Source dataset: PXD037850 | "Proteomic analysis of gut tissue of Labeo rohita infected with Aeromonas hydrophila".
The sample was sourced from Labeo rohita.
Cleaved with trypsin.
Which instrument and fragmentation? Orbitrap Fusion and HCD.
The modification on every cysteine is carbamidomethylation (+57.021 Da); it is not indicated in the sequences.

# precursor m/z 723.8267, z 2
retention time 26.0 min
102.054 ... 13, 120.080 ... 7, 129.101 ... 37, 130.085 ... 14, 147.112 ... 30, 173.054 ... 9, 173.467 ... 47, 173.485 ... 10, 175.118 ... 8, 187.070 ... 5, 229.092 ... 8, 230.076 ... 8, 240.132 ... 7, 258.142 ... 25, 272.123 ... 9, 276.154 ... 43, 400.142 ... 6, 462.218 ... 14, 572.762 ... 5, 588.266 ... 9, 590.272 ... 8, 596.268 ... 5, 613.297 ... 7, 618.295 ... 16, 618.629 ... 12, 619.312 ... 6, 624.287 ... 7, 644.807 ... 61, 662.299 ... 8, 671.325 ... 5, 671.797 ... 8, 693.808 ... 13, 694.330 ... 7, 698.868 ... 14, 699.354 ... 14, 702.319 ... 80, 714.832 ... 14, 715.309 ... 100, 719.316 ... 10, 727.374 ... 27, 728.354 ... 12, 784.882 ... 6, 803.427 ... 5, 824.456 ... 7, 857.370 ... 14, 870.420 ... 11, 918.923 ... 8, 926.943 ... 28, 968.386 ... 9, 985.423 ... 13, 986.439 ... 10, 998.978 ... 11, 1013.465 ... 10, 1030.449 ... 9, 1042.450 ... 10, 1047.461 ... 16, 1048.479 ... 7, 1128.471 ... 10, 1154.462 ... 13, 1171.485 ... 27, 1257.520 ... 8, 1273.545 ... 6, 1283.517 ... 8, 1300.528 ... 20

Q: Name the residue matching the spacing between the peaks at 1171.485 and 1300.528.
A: The gap comes to 129.043. The residue that fits is glutamate (E), residue mass 129.043.

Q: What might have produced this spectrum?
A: (carb)-DLQGRDEQGEEK (confidence 90%)

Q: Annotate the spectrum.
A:
- 147.112: y1
- 276.154: y2
- 462.218: y4
- 590.272: y5
- 719.316: y6
- 1047.461: y9
- 588.266: y10++
- 644.807: y11++
- 272.123: b2
- 613.297: b5
- 857.370: b7
- 985.423: b8
- 1042.450: b9
- 1171.485: b10
- 1300.528: b11
- 129.101: y1-H2O
- 130.085: y1-NH3
- 258.142: y2-H2O
- 1030.449: y9-NH3
- 596.268: b5-NH3
- 968.386: b8-NH3
- 1154.462: b10-NH3
- 1283.517: b11-NH3
- 715.309: precursor-NH3++
- 187.070: int GE
- 102.054: immonium E

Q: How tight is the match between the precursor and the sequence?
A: Theory gives m/z 723.8264; the error is then +0.4 ppm.

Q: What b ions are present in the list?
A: b2, b5, b7, b8, b9, b10 and b11.

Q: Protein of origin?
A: Myosin-11-like isoform X1 (ROHU_015601, A0A498NNZ3), residues 1455 to 1466.